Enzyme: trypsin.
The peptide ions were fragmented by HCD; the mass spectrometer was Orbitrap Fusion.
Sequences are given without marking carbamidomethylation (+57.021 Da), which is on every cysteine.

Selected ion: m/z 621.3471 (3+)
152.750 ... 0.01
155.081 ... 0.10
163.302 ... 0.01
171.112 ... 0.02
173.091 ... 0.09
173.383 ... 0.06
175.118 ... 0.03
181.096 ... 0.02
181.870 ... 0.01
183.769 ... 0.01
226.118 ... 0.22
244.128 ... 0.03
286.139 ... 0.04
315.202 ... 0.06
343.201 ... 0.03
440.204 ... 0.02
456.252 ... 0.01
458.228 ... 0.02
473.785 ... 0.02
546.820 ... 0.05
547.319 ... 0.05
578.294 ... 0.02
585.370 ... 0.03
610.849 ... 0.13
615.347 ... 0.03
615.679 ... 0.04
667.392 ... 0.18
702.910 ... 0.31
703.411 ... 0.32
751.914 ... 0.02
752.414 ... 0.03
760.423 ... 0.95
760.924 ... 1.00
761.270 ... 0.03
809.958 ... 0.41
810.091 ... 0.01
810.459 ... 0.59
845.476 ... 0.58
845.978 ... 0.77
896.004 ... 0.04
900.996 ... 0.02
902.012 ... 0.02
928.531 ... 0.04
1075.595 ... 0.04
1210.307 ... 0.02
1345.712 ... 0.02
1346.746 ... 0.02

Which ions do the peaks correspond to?
mz,ion
175.118,y1 +R
585.370,y5
546.820,y9²⁺
610.849,y10²⁺ +Q
667.392,y11²⁺ +L
702.910,y12²⁺ +A
760.423,y13²⁺ +D
809.958,y14²⁺ +V
845.476,y15²⁺ +A
896.004,y16²⁺ +T
173.091,b2 +AT
244.128,b3 +A
343.201,b4 +V
458.228,b5 +D
928.531,y8-NH3
1075.595,y9-NH3
751.914,y13-NH3²⁺
155.081,b2-H2O
226.118,b3-H2O
315.202,a4
615.347,p-H2O³⁺
615.679,p-NH3³⁺
171.112,AV internal
286.139,AVD internal
547.319,y9²⁺+i
703.411,y12²⁺+i
752.414,y13-NH3²⁺+i
760.924,y13²⁺+i
810.459,y14²⁺+i
845.978,y15²⁺+i

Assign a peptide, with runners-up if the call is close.
ATAVDALQFGFRPTIVR
Reliability: near certain, 99%

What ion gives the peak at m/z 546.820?
m/z 546.820 is labelled y9²⁺, which refers to the last 9 residues (FGFRPTIVR), charge 2+.

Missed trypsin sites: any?
Zero.

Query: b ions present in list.
b2, b3, b4 and b5.

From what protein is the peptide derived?
Maleamate amidohydrolase (nicF, A0A0D8FUS7), residues 156 to 172.